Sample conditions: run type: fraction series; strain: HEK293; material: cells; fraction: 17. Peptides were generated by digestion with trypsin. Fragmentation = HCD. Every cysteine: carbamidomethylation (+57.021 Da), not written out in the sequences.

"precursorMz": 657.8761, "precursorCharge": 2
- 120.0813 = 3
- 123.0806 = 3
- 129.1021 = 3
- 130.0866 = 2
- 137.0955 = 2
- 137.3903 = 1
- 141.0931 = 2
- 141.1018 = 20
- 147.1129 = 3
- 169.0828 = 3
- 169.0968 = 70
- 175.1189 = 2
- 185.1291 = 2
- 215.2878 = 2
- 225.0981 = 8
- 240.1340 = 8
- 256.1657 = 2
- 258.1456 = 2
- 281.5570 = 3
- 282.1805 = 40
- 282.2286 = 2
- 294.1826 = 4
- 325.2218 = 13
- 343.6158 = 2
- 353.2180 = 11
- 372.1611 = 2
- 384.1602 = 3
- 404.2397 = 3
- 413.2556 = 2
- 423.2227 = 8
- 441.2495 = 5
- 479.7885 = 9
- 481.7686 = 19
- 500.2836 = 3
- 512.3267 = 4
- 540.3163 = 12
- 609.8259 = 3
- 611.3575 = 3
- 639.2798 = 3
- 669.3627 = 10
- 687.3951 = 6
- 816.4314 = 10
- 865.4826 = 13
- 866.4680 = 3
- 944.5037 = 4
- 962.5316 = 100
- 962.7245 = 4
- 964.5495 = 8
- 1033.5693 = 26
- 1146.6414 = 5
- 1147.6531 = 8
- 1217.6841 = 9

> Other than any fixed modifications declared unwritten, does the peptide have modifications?
Yes, deamidation on Q11.

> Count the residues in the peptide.
Peptide length = 12 residues.

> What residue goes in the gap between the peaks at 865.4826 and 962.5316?
The match is proline (P): gap 97.0490, residue mass 97.0528.

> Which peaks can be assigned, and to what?
  120.0813 imm F
  129.1021 y1-18
  130.0866 y1-17
  141.1018 a2
  147.1129 y1
  169.0968 b2
  185.1291 AI internal
  256.1657 AIA internal
  258.1456 y2-18
  282.1805 b3
  294.1826 PPV internal
  325.2218 a4
  353.2180 b4
  423.2227 y3
  441.2495 PPVF internal
  481.7686 y8(2+)
  540.3163 PPVFV internal
  669.3627 y5
  865.4826 y7
  962.5316 y8
  1033.5693 y9
  1146.6414 y10
  1217.6841 y11

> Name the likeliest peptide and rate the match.
1) PAIAPPVFVFQ[+0.9840]K 99%

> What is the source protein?
Ran-binding protein 3 (RANBP3, Q9H6Z4), residues 10 to 21.